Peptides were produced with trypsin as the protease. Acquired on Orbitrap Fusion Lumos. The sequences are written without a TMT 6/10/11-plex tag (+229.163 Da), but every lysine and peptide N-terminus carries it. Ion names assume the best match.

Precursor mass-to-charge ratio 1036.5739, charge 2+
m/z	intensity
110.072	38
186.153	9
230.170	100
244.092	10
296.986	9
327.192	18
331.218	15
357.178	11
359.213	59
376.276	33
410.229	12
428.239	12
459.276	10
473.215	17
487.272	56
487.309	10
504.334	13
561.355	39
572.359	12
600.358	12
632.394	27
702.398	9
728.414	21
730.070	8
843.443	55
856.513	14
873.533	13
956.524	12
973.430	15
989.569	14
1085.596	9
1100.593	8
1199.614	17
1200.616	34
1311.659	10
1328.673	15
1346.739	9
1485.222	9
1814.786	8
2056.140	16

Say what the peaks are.
230.170 = intact tag | 244.092 = int(QD) | 331.218 = a1 | 357.178 = int(LQD) | 359.213 = b1 | 376.276 = y1 | 459.276 = a2 | 487.272 = b2 | 487.309 = y2-NH3 | 504.334 = y2 | 561.355 = y3 | 572.359 = a3 | 600.358 = b3 | 632.394 = y4 | 728.414 = b4 | 843.443 = b5 | 856.513 = y6-NH3 | 873.533 = y6 | 956.524 = b6 | 1199.614 = b8

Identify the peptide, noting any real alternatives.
{"EQLQDLQDQIAGQK": "secure"}

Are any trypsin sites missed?
Count: 0.